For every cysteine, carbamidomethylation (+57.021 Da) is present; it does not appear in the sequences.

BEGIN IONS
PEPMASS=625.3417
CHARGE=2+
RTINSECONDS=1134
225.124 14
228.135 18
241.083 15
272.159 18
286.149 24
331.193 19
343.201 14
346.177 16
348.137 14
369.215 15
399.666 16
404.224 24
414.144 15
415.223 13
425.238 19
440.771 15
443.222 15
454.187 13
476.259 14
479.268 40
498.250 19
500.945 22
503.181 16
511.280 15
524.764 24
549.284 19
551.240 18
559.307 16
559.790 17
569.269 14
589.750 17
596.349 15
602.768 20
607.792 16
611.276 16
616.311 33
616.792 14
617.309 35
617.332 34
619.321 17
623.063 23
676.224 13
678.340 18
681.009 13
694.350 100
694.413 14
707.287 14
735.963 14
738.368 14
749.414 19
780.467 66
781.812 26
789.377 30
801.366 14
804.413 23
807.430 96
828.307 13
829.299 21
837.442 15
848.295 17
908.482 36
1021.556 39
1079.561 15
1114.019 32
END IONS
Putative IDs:
1. IDLTIDYIQR 0.90
Elemental formula: C56H92N14O18
Explained intensity: 26%
Bonds covered: 4 of 9
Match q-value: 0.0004
From protein: Inhibitory regulator protein IRA1 (IRA1, P18963)
Position in protein: 211-220
Species: Saccharomyces cerevisiae
Order not shown by the fragments: I1-D2, D6-R10
Peak identities: 286.149 (y2-NH3+); 404.224 (y6++); 425.238 (b4-H2O+); 511.280 (y8++); 559.790 (y9-H2O++); 694.350 (y5+); 807.430 (y6+); 908.482 (y7+); 1021.556 (y8+)

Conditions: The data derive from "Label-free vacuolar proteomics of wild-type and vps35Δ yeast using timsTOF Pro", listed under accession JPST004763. Organism: Saccharomyces cerevisiae. Sample conditions: strain: BY4741; material: isolated vacuoles; genotype: vps35 deletion; time: stationary phase. Enzyme used for proteolysis: trypsin. Measured on timsTOF Pro.